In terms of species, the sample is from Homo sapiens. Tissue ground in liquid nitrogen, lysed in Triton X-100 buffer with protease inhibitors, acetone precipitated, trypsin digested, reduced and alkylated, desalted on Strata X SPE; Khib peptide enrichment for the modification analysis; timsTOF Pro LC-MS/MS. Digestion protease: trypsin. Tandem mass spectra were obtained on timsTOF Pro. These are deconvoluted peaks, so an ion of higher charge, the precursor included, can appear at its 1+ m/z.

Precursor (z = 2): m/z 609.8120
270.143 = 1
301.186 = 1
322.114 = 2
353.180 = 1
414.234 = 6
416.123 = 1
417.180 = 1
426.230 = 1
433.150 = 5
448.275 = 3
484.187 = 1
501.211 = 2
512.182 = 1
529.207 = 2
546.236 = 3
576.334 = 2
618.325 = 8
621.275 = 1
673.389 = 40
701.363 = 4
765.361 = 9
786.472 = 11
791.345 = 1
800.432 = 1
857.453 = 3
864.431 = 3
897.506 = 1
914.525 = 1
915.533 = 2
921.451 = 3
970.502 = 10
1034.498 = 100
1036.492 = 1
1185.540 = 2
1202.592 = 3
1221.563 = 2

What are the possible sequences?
{"CSNQLPQSITK": 0.99}

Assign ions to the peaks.
b4-17 416.123 | b4 433.150 | y4 448.275 | b5-17 529.207 | b5 546.236 | y5 576.334 | y6 673.389 | y7 786.472 | y8-17 897.506 | y8 914.525